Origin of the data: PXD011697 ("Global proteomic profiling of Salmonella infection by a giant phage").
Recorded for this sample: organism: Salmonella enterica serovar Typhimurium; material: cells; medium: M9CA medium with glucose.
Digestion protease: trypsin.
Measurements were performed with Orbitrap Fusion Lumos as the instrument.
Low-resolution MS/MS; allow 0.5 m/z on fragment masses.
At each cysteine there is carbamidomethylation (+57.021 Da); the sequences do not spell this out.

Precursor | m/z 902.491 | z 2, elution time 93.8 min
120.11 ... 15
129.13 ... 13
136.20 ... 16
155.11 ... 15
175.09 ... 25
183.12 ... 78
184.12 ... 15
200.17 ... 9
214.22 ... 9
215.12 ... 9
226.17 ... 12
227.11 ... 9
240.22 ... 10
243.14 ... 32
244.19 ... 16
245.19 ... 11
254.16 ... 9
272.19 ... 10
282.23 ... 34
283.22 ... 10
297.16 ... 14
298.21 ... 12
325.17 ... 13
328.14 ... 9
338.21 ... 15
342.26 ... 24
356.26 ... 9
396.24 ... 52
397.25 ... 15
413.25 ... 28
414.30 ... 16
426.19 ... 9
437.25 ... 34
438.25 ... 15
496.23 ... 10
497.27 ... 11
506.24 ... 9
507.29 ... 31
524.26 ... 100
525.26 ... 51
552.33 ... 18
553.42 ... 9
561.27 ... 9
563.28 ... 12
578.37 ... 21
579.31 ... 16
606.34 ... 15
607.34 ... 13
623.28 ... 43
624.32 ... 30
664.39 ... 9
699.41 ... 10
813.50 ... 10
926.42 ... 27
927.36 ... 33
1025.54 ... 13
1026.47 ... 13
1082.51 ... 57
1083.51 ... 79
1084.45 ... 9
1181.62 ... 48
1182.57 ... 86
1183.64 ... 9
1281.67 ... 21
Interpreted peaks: 524.26 is b5, 183.12 is b2, 1082.51 is y9, 396.24 is b4, 1181.62 is y10, 623.28 is b6, 437.25 is y3, 282.23 is b3, 507.29 is b5-NH3, 926.42 is y7, 175.09 is y1, 552.33 is y4, 136.20 is imm Y, 338.21 is y2, 606.34 is b6-NH3, 397.25 is b4 M+1, 120.11 is imm F, 155.11 is a2, 1025.54 is y8, 496.23 is a5, 699.41 is y5, 506.24 is b5-H2O, 254.16 is a3
Proposed peptide: (+26)-VGVNQVVGVNLFDVYR - 0.85
Monoisotopic mass: 1802.9679 Da | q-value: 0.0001 | Order not shown by the fragments: V1-G2, N10-L11